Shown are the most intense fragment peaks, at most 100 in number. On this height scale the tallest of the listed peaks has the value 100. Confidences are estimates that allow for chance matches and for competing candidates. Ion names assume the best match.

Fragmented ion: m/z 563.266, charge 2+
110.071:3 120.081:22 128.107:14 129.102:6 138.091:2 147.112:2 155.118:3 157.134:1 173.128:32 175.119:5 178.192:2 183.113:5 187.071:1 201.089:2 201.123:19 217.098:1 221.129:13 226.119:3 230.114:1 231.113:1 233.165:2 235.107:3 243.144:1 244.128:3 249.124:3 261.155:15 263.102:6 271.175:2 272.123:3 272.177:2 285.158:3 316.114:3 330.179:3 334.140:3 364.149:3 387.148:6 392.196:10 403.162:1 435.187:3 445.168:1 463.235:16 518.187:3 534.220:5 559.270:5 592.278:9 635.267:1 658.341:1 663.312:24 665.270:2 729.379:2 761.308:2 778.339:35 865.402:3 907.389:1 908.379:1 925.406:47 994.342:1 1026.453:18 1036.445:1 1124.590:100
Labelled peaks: 147.11 (y1+), 261.16 (y2+), 392.20 (y3+), 463.24 (y4+), 592.28 (y5+), 663.31 (y6+), 778.34 (y7+), 925.41 (y8+), 1026.45 (y9+), 201.12 (b2+), 129.10 (y1-H2O+), 243.14 (y2-H2O+), 244.13 (y2-NH3+), 761.31 (y7-NH3+), 907.39 (y8-H2O+), 908.38 (y8-NH3+), 183.11 (b2-H2O+), 330.18 (b3-H2O+), 173.13 (a2+), 187.07 (internal DA), 201.09 (internal AE), 221.13 (internal TF-CO), 231.11 (internal TF-H2O), 235.11 (internal FD-CO), 249.12 (internal TF), 263.10 (internal FD), 272.12 (internal AEA), 316.11 (internal DAE), 334.14 (internal FDA), 364.15 (internal TFD), 387.15 (internal DAEA), 403.16 (internal AEAM), 435.19 (internal TFDA), 120.08 (Imm-F)
Call: VTFDAEAMNK
How sure: 99%
Modifications: none | Monoisotopic mass: 1124.5172 Da | Share of listed intensity explained: 65% | Bonds covered: 9 of 9 | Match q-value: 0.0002 | Order taken from the database: none

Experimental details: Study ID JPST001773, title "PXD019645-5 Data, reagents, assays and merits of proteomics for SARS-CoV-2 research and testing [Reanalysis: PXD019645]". Enzymatic digestion was performed using trypsin. Acquisition was done on Orbitrap Fusion Lumos.